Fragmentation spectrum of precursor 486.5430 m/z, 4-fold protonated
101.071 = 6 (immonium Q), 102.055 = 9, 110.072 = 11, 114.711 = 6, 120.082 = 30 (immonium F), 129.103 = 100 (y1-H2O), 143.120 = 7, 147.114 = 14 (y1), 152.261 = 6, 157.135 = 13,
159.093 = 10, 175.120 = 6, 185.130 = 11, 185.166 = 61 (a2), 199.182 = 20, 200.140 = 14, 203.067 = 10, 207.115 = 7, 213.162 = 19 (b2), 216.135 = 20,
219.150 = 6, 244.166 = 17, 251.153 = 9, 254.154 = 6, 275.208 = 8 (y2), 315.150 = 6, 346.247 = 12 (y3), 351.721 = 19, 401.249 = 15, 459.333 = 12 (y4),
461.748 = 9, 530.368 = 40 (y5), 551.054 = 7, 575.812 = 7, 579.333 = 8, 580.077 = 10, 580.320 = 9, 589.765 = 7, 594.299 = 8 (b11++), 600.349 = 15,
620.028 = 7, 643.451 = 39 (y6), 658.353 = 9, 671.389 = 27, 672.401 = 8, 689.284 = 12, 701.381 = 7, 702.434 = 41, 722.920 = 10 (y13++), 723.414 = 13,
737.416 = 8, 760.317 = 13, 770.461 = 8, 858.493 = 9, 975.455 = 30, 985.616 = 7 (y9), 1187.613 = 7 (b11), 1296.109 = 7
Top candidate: LVSKAPQSFNDIIALAKK
Chance of being right: 0.99
Elemental formula: C89H151N23O25; Monoisotopic mass: 1942.1251 Da; Mass error: +9.1 ppm; Share of listed intensity explained: 43%; Bond coverage: 10 of 17; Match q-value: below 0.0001; Protein: Bacterial extracellular solute-binding protein (DEACI_0577, A0A8S0XBP5); Location: 166-183; Species: Acididesulfobacillus acetoxydans; Stretches of unproven order: L1-V2, S3-A5, P6-F9, N10-D11

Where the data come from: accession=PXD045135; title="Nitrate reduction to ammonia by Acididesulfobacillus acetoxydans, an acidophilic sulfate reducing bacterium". In terms of species, the sample is from Acididesulfobacillus acetoxydans. Sample conditions: strain: DSM 29876; material: cells; medium: anoxic basal medium with glycerol and yeast extract; time: mid-exponential phase; treatment: nitrate as electron acceptor (20 mM nitrate). Digestion protease: trypsin. These are HCD spectra acquired on Orbitrap Exploris 480.